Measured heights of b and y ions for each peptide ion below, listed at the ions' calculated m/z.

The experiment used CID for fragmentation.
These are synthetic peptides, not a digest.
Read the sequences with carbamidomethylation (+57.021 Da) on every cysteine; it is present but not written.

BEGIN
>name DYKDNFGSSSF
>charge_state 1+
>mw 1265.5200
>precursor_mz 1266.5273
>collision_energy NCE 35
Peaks
[407.193,3] <b3+>
[484.204,2] <y5+>
[522.219,8] <b4+>
[631.272,9] <y6+>
[636.262,10] <b5+>
[745.315,9] <y7+>
[783.331,30] <b6+>
[840.352,10] <b7+>
[860.342,4] <y8+>
[927.384,18] <b8+>
[988.437,35] <y9+>
[1014.416,20] <b9+>
[1101.448,25] <b10+>
[1151.500,100] <y10+>
END

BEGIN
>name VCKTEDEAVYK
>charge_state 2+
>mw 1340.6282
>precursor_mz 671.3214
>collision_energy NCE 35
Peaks
[260.106,33] <b2+>
[309.649,2] <b5++>
[310.176,18] <y2+>
[388.201,9] <b3+>
[409.245,6] <y3+>
[427.201,4] <y7++>
[477.724,4] <y8++>
[480.282,14] <y4+>
[489.249,8] <b4+>
[516.737,3] <b9++>
[541.772,45] <y9++>
[598.269,3] <b10++>
[609.324,62] <y5+>
[618.292,12] <b5+>
[621.787,59] <y10++>
[724.351,17] <y6+>
[733.319,51] <b6+>
[853.394,28] <y7+>
[862.361,8] <b7+>
[933.398,7] <b8+>
[954.441,100] <y8+>
[1032.467,28] <b9+>
[1082.536,71] <y9+>
[1195.530,15] <b10+>
END

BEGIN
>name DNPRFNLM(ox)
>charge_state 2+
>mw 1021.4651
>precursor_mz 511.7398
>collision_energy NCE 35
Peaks
[166.053,58] <y1+>
[230.077,56] <b2+>
[279.137,40] <y2+>
[393.180,17] <y3+>
[397.205,100] <y6++>
[429.217,13] <b7++>
[454.226,12] <y7++>
[483.231,19] <b4+>
[540.249,10] <y4+>
[630.299,10] <b5+>
[696.350,4] <y5+>
[744.342,19] <b6+>
[793.403,46] <y6+>
[857.426,35] <b7+>
END

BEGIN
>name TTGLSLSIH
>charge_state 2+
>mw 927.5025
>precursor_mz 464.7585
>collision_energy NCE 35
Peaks
[156.077,5] <y1+>
[203.103,29] <b2+>
[260.124,5] <b3+>
[269.161,2] <y2+>
[356.193,14] <y3+>
[373.208,19] <b4+>
[414.235,7] <y8++>
[556.309,51] <y5+>
[573.324,4] <b6+>
[669.393,7] <y6+>
[726.414,100] <y7+>
[827.462,1] <y8+>
END

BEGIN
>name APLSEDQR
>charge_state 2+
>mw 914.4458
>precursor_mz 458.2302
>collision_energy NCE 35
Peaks
[169.097,16] <b2+>
[175.119,2] <y1+>
[282.181,15] <b3+>
[303.178,100] <y2+>
[369.213,5] <b4+>
[374.185,14] <y6++>
[418.204,8] <y3+>
[422.712,99] <y7++>
[498.256,2] <b5+>
[547.247,18] <y4+>
[613.283,75] <b6+>
[634.279,59] <y5+>
[741.341,1] <b7+>
[747.363,33] <y6+>
[844.416,2] <y7+>
END

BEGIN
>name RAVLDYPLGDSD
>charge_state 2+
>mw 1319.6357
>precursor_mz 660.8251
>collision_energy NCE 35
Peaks
[221.077,9] <y2+>
[228.146,1] <b2+>
[327.214,8] <b3+>
[336.104,2] <y3+>
[393.125,8] <y4+>
[408.224,4] <b7++>
[440.298,12] <b4+>
[464.766,2] <b8++>
[493.277,3] <b9++>
[506.209,7] <y5+>
[550.790,15] <b10++>
[555.325,27] <b5+>
[594.306,100] <b11++>
[603.262,90] <y6+>
[718.388,91] <b6+>
[766.325,22] <y7+>
[815.441,5] <b7+>
[881.352,8] <y8+>
[928.525,56] <b8+>
[985.547,12] <b9+>
[994.436,10] <y9+>
[1093.505,2] <y10+>
[1100.573,26] <b10+>
[1187.605,2] <b11+>
END